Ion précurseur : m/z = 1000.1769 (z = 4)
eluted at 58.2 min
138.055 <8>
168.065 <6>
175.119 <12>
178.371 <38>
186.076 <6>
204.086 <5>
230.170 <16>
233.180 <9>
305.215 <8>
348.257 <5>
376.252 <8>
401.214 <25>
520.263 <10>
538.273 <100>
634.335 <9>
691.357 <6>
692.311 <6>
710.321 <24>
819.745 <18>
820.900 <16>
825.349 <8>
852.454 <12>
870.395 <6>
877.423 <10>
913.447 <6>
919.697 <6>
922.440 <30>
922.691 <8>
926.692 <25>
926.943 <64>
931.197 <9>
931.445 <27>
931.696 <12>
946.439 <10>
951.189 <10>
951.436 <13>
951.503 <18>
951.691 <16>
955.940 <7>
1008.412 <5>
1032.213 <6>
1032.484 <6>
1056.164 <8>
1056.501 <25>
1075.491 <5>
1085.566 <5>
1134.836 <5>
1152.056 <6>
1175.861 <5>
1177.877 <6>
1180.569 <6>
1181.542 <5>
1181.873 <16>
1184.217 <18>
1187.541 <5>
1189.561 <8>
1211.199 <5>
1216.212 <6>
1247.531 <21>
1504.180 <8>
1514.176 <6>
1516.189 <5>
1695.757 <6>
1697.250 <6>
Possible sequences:
1. [TMTpro]-AEEGGES[Phospho]EGDAS[Phospho]EK[TMTpro]DAK[TMTpro]EGGS[Phospho]DGDHPER 0.98
PTMs: a TMTpro tag on the N-terminus, phosphorylation on S7, phosphorylation on S12, a TMTpro tag on K14, a TMTpro tag on K17 and phosphorylation on S21 | Formula: C134[13C]21H247N38[15N]6O72P3 | Calculated monoisotopic mass: 3996.6758 Da | Error: +0.7 ppm | Explained intensity: 35% | Bond coverage: 9 of 27 | Protein match: 17S U2 SnRNP complex component HTATSF1 (Htatsf1, Q8BGC0) | Order taken from the database: G5-E6, S7-S21, G23-D24, P26-E27
Ions assigned: {"538.273": "y4", "401.214": "y3", "710.321": "y6", "1247.531": "b10-H3PO4", "820.900": "y13-H3PO4 2+", "175.119": "y1", "946.439": "b7-H3PO4", "877.423": "b6", "520.263": "y4-H2O", "634.335": "b3", "376.252": "b1", "305.215": "intact tag", "825.349": "y7", "691.357": "b4", "692.311": "y6-H2O", "348.257": "a1", "1075.491": "b8-H3PO4", "1008.412": "y10-H3PO4"}

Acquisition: Species of origin: Mus musculus. The sample: material: pancreas tissue; extract: phosphopeptide enrichment (Fe-NTA). Enzyme used for proteolysis: trypsin. Spectra were acquired by HCD fragmentation; the instrument was Orbitrap Fusion Lumos.